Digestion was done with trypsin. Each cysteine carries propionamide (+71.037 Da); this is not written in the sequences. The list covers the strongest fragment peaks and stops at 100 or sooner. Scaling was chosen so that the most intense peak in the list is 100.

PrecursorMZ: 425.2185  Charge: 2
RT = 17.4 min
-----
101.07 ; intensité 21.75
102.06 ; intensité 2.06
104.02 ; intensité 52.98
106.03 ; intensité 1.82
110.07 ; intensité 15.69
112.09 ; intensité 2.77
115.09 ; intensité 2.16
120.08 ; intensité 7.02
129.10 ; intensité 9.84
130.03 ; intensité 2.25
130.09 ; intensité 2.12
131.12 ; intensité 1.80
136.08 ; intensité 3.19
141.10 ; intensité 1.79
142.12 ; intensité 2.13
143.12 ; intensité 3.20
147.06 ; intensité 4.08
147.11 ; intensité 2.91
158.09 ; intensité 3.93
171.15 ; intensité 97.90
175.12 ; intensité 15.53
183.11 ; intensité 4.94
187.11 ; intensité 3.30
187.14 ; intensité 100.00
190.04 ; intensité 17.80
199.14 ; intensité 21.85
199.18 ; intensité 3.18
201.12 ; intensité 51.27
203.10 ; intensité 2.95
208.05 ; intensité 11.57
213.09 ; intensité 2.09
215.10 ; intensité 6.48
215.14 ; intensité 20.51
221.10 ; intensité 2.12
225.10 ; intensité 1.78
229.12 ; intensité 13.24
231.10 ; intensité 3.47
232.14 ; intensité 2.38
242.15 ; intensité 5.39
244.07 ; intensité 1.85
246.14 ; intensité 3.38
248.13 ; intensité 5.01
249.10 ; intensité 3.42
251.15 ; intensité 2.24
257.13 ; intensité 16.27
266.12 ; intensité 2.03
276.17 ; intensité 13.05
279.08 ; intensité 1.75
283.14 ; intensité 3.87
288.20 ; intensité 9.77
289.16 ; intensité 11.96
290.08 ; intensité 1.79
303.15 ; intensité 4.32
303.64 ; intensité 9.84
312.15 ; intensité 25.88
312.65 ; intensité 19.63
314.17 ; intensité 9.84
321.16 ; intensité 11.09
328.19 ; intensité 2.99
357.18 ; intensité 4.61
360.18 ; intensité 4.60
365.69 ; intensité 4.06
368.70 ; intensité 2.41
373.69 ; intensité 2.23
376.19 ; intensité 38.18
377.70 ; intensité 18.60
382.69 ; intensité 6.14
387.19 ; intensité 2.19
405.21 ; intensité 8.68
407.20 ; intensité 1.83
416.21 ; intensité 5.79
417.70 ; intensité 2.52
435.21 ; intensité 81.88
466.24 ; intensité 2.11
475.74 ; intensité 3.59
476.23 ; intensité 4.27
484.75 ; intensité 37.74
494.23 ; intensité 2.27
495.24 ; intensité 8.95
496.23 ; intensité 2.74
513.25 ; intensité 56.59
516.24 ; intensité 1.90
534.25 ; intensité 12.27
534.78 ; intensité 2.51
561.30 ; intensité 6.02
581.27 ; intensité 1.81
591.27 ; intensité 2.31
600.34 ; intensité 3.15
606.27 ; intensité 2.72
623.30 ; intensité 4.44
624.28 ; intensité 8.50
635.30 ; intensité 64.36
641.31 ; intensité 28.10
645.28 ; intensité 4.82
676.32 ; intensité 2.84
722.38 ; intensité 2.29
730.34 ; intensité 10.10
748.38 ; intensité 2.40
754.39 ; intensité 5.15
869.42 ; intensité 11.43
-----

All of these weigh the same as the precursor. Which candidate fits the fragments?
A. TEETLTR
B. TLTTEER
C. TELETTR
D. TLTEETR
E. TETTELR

D

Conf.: 0.99
Fragment assignments: 102.06 [Imm-E]; 112.09 [Imm-R-NH3]; 158.09 [y(1)-NH3]; 175.12 [y(1)]; 187.14 [a(2)]; 215.14 [b(2)]; 276.17 [y(2)]; 365.69 [y(6)-H2O²⁺]; 387.19 [y(3)-H2O]; 405.21 [y(3)]; 416.21 [parent-H2O²⁺]; 516.24 [y(4)-H2O]; 534.25 [y(4)]; 635.30 [y(5)]; 748.38 [y(6)]